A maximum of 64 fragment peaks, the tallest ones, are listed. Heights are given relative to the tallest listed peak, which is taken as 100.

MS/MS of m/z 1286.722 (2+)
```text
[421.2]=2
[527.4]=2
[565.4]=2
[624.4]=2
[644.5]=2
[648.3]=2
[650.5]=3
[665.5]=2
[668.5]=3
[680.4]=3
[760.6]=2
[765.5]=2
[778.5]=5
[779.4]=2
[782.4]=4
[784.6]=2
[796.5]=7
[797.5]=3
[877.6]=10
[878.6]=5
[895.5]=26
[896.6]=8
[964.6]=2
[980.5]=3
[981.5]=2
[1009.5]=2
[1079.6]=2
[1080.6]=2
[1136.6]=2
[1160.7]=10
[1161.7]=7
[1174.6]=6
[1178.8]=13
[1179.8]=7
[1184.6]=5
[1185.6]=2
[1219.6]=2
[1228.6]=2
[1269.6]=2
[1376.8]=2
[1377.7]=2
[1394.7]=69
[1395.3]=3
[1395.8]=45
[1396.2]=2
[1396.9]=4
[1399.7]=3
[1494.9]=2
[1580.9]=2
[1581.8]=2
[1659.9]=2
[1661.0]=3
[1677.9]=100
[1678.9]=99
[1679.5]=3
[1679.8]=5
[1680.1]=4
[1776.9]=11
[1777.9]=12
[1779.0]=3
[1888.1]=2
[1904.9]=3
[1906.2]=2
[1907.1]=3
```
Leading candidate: LGLVTALQVPSVPLGFGSGLFSGDLK 0.90
Mods: none
Calculated monoisotopic mass: 2571.4312 Da
Matched intensity: 76%
Cleavages seen: 9 of 25
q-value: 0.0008
Observed mass: 2571.429 Da
Residues whose order the peaks leave open: L1-L7, P13-L14, G15-F16, G17-L20, F21-K26
Annotation: 980.5: y10, 1184.6: y12, 1394.7: y14, 1580.9: y16, 1677.9: y17, 1776.9: y18, 1904.9: y19, 668.5: b7, 796.5: b8, 895.5: b9, 1079.6: b11, 1178.8: b12, 1907.1: b20, 648.3: y6-H2O, 1376.8: y14-H2O, 1377.7: y14-NH3, 1659.9: y17-H2O, 1661.0: y17-NH3, 1888.1: y19-NH3, 650.5: b7-H2O, 778.5: b8-H2O, 877.6: b9-H2O, 1160.7: b12-H2O, 797.5: b8 isotope, 896.6: b9 isotope, 981.5: y10 isotope, 1080.6: b11 isotope, 1179.8: b12 isotope, 1185.6: y12 isotope, 1581.8: y16 isotope, 1678.9: y17 isotope, 1777.9: y18 isotope

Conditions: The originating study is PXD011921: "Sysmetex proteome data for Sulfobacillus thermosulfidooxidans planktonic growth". Sample conditions: organism: Sulfobacillus thermosulfidooxidans; strain: DSM 9293; genome: GCF_900176145.1; material: planktonic cells. The digesting enzyme was trypsin. Spectrometer: LTQ Orbitrap Elite. Fragments were measured at unit resolution, so match them within 0.5 m/z.